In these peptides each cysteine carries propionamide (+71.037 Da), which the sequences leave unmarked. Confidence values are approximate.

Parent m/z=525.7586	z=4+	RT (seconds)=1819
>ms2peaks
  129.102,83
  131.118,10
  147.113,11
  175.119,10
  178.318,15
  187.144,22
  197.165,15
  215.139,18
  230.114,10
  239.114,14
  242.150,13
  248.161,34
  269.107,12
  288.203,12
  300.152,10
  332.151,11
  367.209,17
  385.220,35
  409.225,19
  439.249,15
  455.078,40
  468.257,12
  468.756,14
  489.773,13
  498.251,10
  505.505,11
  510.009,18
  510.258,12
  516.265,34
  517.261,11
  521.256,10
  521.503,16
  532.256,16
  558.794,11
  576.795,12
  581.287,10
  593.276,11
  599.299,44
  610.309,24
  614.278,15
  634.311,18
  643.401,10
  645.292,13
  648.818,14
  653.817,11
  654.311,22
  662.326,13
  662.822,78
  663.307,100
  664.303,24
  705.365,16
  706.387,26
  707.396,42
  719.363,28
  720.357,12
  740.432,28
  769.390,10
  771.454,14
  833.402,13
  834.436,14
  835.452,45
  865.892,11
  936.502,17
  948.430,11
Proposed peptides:
1) KLQEAGIHTCN[+0.9840]GLMM[+15.9949]HTK - tentative
2) KLQEAGIHTCN[+0.9840]GLM[+15.9949]MHTK - tentative
Precursor neutral mass: 2099.005 Da
Annotation for the leading candidate:
ion	m/z
y1+	147.113
y2+	248.161
y3+	385.220
y4+	532.256
y5++	332.151
y7+	833.402
y8+	948.430
y15++	865.892
b7+	740.432
b8++	439.249
b9++	489.773
b10++	576.795
b11++	634.311
b12++	662.822
b13++	719.363
y1-H2O+	129.102
y3-H2O+	367.209
y4-CH4SO+	468.257
y5-CH4SO+	599.299
y5-H2O+	645.292
y5-CH4SO++	300.152
b12-H2O++	653.817
b12-NH3++	654.311
p-H2O++++	521.256
p-NH3++++	521.503
int. HT	239.114
int. LQ	242.150

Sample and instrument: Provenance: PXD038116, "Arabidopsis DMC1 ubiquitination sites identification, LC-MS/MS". The study asks how the meiotic recombinase DMC1 of Arabidopsis is ubiquitinated and degraded. Recombinant DMC1 expressed in and purified from E. coli was ubiquitinated in vitro and analysed by LC-MS/MS to map ubiquitinated lysines. Recorded for this sample: organism: Arabidopsis thaliana; material: recombinant DMC1 protein purified from Escherichia coli; treatment: in vitro ubiquitination assay. Proteolysis: trypsin. Spectra from Orbitrap Fusion Lumos.